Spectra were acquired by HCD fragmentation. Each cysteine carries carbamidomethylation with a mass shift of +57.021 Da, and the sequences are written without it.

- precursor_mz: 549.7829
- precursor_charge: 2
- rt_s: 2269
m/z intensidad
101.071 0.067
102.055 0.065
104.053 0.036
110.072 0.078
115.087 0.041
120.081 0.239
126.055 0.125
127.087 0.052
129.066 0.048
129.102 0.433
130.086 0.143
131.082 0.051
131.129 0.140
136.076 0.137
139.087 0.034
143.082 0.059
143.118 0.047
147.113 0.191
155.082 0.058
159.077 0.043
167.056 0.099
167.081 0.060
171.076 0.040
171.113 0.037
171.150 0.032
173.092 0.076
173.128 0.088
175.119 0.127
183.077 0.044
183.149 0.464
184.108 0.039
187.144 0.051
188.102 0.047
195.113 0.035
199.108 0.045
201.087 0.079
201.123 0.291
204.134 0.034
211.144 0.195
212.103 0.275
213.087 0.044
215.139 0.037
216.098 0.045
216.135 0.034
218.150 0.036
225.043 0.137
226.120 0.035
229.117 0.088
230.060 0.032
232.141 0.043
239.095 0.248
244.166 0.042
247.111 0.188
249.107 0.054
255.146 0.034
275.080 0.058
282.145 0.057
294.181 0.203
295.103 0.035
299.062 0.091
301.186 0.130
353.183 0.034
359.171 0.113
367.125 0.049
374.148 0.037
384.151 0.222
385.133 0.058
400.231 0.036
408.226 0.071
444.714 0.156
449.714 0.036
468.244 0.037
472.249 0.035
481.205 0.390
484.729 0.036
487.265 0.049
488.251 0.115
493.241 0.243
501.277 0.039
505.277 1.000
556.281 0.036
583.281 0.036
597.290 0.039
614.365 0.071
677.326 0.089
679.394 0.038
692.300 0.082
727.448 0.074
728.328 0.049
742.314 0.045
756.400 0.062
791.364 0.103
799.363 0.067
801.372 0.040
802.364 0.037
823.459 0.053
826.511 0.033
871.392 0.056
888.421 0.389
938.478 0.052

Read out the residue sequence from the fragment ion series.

The precursor, m/z 549.7829 with charge state 2+, has neutral mass 1097.551 Da.

y series from the C-terminal end, starting value H2O + H+ (19.018):
y1 147.113: +128.095 = K
y2 294.181: +147.068 = F
y3 408.226: +114.045 = N
y4 505.277: +97.051 = P
y6 677.326: +172.049 = a mass that would fit D + G
y7 791.364: +114.038 = N
y8 888.421: +97.057 = P
Whole peptide (MH+) minus the last y ion: 210.14 = a mass that would fit L/I + P

So far the sequence reads <210.14>PN<172.049>PNFK, with masses in place of the unread parts.

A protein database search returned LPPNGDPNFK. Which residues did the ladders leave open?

210.14 Da is LP, whose residues add up to 210.137.
172.049 Da is GD, whose residues add up to 172.048.
Peptide mass: 1097.551 Da (calculated).

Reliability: 0.99
Fragment ions: 120.081 = immonium F; 129.102 = y1-H2O; 130.086 = y1-NH3; 147.113 = y1; 183.149 = a2; 211.144 = b2; 294.181 = y2; 359.171 = int(PNF); 384.151 = int(PNGD); 408.226 = y3; 444.714 = y8^2+; 481.205 = int(PPNGD); 484.729 = y9-NH3^2+; 487.265 = y4-H2O; 488.251 = y4-NH3; 493.241 = y9^2+; 505.277 = y4; 677.326 = y6; 791.364 = y7; 871.392 = y8-NH3; 888.421 = y8